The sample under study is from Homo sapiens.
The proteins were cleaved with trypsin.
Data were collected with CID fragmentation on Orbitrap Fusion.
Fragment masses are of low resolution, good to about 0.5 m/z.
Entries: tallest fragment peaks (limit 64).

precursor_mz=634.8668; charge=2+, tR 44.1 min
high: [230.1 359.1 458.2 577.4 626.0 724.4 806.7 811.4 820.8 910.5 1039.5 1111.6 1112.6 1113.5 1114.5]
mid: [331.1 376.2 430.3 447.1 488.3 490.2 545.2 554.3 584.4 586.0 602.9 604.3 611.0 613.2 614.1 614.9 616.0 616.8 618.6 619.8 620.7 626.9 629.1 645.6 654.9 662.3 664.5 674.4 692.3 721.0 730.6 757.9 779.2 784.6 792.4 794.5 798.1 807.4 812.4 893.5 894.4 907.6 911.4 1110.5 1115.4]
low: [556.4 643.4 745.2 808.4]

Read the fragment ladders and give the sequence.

Precursor: m/z 634.8668; charge: 2+; neutral mass: 1267.719 Da.

y ions: C-terminus first, starting mass water plus a proton (19.018):
y1 376.2: +357.2 = K(+229.16)
y2 490.2: +114.0 = N
y3 577.4: +87.2 = S
y4 724.4: +147.0 = F
y5 811.4: +87.0 = S
y6 910.5: +99.1 = V
The whole peptide (MH+) lies 358.2 above the last y ion, matching E with the terminal +229.16

From a start of one proton (1.007), the b ions read from the N-terminal end:
b1 359.1: +358.1 = E with the terminal +229.16
b2 458.2: +99.1 = V
b3 545.2: +87.0 = S
b4 692.3: +147.1 = F
b5 779.2: +86.9 = S
b6 893.5: +114.3 = N
Mass difference, last b ion to MH+ minus H2O: 357.2 = K(+229.16)

Matched peptide: [TMT6plex]-EVSFSNK[TMT6plex]. Calculated mass: 1267.718 Da.

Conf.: almost certain
Ion assignments:
- 376.2: y1+
- 490.2: y2+
- 577.4: y3+
- 724.4: y4+
- 811.4: y5+
- 910.5: y6+
- 359.1: b1+
- 458.2: b2+
- 545.2: b3+
- 692.3: b4+
- 779.2: b5+
- 893.5: b6+
- 331.1: a1+
- 430.3: a2+
- 626.0: precursor-H2O++
- 812.4: y5+ isotope
- 911.4: y6+ isotope